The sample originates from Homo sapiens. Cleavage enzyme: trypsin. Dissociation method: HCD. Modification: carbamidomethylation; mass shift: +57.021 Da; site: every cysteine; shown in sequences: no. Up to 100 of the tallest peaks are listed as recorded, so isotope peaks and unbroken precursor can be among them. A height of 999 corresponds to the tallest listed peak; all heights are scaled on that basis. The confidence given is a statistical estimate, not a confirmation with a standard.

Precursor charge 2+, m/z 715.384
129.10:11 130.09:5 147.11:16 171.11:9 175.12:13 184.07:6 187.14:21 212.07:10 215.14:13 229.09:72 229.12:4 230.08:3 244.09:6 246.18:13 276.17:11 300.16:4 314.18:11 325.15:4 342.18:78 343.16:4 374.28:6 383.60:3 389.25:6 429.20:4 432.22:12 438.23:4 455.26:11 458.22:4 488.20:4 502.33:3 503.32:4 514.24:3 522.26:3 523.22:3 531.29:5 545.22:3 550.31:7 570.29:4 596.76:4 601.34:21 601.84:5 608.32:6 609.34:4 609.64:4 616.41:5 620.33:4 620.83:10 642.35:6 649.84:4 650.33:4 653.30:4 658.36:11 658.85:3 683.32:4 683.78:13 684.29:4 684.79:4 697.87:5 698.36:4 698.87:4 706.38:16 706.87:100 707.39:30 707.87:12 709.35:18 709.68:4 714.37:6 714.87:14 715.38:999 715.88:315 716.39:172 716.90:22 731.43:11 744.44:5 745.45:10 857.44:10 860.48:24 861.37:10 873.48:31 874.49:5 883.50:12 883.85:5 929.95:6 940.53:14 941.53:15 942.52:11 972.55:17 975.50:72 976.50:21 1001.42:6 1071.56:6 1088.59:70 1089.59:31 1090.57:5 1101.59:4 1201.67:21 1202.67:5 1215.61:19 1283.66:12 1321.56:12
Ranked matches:
1. NNLLN[Deamidated]EDLEKVK (confidence 99%)
PTMs: deamidation on N5
Calculated mass: 1428.7460 Da
Matched intensity: 74%
Bonds covered: 11 of 11
Taxon: Homo sapiens
Order not fixed by the main ion series: none
Assigned peaks: y1+ (147.11), y2+ (246.18), y3+ (374.28), y4+ (503.32), y5+ (616.41), y6+ (731.43), y7+ (860.48), y8+ (975.50), y9+ (1088.59), y10+ (1201.67), y10++ (601.34), y11++ (658.36), b2+ (229.09), b3+ (342.18), b4+ (455.26), b5+ (570.29), b11+ (1283.66), y1-H2O+ (129.10), y1-NH3+ (130.09), y9-NH3+ (1071.56), y11-NH3++ (649.84), b2-NH3+ (212.07), b3-NH3+ (325.15), b4-NH3+ (438.23), a3+ (314.18), prec-H2O++ (706.38), prec-NH3++ (706.87), prec++ (715.38), y10++ iso1 (601.84), prec++ iso1 (715.88), y8+ iso1 (976.50), y9+ iso1 (1089.59), y10+ iso1 (1202.67)